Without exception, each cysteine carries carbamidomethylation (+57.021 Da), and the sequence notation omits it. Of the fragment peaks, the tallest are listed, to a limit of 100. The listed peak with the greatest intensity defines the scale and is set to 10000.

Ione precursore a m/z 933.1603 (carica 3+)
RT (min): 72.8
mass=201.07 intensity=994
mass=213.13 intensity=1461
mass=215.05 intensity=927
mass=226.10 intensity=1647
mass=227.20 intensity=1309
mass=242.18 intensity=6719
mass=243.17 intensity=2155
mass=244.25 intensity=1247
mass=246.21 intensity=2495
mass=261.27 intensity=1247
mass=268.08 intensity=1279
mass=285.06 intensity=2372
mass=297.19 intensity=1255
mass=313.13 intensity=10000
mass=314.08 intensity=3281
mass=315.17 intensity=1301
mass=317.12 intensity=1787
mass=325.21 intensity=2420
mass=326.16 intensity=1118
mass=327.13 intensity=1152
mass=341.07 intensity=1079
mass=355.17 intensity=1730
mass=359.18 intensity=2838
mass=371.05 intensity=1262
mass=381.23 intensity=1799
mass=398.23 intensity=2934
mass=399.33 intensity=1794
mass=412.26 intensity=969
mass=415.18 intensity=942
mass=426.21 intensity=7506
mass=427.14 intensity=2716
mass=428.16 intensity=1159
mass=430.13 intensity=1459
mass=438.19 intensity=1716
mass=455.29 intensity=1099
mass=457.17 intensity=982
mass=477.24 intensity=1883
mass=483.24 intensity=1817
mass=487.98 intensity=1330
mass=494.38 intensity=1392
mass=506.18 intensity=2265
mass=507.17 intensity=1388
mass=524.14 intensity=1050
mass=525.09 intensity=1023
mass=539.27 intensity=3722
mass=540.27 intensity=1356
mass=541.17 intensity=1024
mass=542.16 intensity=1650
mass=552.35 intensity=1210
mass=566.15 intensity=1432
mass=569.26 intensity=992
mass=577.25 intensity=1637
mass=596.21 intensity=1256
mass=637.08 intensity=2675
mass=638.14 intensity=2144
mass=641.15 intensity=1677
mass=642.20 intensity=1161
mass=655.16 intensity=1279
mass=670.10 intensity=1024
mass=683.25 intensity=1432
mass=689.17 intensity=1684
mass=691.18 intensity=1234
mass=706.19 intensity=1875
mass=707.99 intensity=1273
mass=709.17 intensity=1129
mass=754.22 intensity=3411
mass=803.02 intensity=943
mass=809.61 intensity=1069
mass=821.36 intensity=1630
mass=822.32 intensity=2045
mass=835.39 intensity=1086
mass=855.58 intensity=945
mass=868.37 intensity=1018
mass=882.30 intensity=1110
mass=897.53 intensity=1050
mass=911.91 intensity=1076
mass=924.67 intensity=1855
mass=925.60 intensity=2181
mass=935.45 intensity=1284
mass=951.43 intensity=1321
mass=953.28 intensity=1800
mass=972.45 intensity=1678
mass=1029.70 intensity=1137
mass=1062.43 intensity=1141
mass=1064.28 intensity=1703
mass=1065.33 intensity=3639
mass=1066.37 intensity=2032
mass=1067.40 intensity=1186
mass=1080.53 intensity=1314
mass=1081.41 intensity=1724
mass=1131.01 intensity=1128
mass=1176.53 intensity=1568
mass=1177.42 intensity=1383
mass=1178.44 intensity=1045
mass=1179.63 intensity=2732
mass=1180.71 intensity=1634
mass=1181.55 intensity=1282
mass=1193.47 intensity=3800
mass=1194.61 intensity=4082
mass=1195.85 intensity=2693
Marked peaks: 246.21 (y2), 359.18 (y3), 506.18 (y4), 577.25 (y5), 821.36 (y7), 1193.47 (y10), 1029.70 (y19++), 242.18 (b3), 313.13 (b4), 426.21 (b5), 539.27 (b6), 1080.53 (b13), 1179.63 (b14), 803.02 (b18++), 924.67 (b20++), 1176.53 (y10-NH3), 398.23 (a5), 427.14 (b5 13C), 540.27 (b6 13C), 1177.42 (y10-NH3 13C), 1180.71 (b14 13C)
Top candidate: GALAILGSGDPGAVIQAIENEDEAFLVK
ID confidence: secure
Mods: none; Theoretical neutral mass: 2796.4545 Da; Precursor error: +1.6 ppm; Share of listed intensity explained: 34%; Protein: Holliday junction branch migration complex subunit RuvA (ruvA, O05392); Organism: Bacillus subtilis; Precursor neutral mass: 2796.459 Da; Stretches of unproven order: G1-L3, G7-G9, D10-A13, I15-I18, E19-N20, D22-E23, V27-K28

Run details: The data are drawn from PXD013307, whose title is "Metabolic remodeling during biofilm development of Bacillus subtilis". Taxon: Bacillus subtilis subsp. subtilis NCIB 3610 = ATCC 6051 = DSM 10. Peptides were produced with trypsin as the protease. Peptides were fragmented with HCD. MS2 resolution: low (0.5 m/z tolerance).